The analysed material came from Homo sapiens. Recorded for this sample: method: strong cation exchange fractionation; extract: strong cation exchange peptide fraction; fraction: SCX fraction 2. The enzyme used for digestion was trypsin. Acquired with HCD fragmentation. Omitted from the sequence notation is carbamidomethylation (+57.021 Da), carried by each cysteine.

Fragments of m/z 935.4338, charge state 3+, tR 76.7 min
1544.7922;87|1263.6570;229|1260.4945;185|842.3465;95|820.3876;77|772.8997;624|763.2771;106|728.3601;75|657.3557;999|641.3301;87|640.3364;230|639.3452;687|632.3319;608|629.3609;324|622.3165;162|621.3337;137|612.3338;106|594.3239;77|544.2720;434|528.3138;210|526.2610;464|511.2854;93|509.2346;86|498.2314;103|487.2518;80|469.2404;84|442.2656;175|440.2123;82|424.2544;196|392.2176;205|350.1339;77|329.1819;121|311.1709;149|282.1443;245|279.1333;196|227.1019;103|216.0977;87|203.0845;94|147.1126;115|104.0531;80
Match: MAESPCSPSGQQPPSPPSPDELPANVK
How sure: about even, 55%
Other possibilities: something unlisted (about even, 45%)
Neutral mass: 2803.280 Da
Annotation: y(1)+ +K (147.1126), y(5)+ (528.3138), y(12)+ (1263.6570), y(12)++ (632.3319), y(15)+ +PPS (1544.7922), y(15)++ (772.8997), b(2)+ +MA (203.0845), b(7)+ (763.2771), b(12)+ (1260.4945), y(5)-NH3+ (511.2854), internal PPS (282.1443), internal PSGQQ (498.2314), immonium M (104.0531)